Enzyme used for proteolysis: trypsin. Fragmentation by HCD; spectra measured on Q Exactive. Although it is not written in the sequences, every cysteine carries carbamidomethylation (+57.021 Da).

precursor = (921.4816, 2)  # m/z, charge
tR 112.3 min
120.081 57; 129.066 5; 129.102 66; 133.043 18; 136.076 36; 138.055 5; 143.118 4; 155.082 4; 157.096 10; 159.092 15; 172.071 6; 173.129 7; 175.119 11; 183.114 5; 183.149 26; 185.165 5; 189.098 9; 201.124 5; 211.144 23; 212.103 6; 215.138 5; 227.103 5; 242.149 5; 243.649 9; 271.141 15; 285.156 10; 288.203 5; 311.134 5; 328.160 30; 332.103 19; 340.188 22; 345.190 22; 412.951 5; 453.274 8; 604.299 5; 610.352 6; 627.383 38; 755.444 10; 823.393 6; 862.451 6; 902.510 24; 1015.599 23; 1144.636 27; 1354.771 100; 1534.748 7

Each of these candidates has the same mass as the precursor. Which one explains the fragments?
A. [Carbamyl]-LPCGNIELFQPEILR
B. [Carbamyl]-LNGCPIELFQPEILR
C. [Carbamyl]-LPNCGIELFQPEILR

Selected: B, [Carbamyl]-LNGCPIELFQPEILR.

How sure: 0.85
Annotation:
immonium F: 120.081
a1: 129.102
immonium C(cam): 133.043
b1: 157.096
internal NG: 172.071
y1: 175.119
internal PI-CO: 183.149
internal PI: 211.144
internal PE: 227.103
b2: 271.141
y2: 288.203
b3-NH3: 311.134
b3: 328.160
internal NGC: 332.103
internal PIE: 340.188
internal PIEL: 453.274
y5-NH3: 610.352
y5: 627.383
y6: 755.444
y7: 902.510
y8: 1015.599
y9: 1144.636
y11: 1354.771